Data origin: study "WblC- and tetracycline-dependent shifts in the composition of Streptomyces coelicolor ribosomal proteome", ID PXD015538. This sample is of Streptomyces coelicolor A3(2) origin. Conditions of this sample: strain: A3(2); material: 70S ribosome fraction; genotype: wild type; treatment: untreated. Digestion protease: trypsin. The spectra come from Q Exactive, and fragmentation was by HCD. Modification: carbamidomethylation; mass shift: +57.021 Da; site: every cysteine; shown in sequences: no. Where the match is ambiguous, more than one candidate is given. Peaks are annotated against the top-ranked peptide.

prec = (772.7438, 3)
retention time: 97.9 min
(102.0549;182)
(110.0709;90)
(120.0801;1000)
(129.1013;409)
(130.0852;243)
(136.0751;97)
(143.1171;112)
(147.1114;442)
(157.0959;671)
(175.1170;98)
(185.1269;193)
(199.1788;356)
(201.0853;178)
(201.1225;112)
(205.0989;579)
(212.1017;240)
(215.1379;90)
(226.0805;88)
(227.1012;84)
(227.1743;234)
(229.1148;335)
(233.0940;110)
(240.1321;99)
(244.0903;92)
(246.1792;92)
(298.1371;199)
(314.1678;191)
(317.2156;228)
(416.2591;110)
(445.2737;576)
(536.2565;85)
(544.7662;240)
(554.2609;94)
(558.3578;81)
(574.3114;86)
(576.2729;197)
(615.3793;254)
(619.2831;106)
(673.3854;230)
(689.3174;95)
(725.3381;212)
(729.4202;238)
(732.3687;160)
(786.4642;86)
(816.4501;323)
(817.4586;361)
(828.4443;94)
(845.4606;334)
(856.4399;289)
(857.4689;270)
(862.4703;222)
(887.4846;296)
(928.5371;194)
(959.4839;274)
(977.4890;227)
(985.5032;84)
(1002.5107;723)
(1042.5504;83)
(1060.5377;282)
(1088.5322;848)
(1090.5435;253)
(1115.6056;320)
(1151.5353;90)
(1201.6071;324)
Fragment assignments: 147.1114 y1 +K, 246.1792 y2 +V, 317.2156 y3 +A, 445.2737 y5 +GA, 558.3578 y6 +L, 615.3793 y7 +G, 729.4202 y8 +N, 816.4501 y9 +S, 887.4846 y10 +A, 1002.5107 y11 +D, 1115.6056 y12 +L, 1042.5504 y20++, 233.0940 b2 +TM, 619.2831 b5 +TER, 732.3687 b6 +L, 845.4606 b7 +L, 959.4839 b8 +N, 1088.5322 b9 +E, 544.7662 b9++, 1201.6071 b10 +L, 129.1013 y1-H2O, 130.0852 y1-NH3, 985.5032 y11-NH3, 536.2565 b9-NH3++, 205.0989 a2, 817.4586 a7, 1060.5377 a9, 199.1788 int LL-CO, 201.1225 int LD-CO, 226.0805 int NE-H2O, 227.1743 int LL, 229.1148 int LD, 244.0903 int NE, 102.0549 immonium E
Putative IDs:
  TMTERLLNELLDASNGLGAAVK, 0.99
Share of listed intensity explained: 61% | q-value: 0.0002 | Protein's organism: Streptomyces coelicolor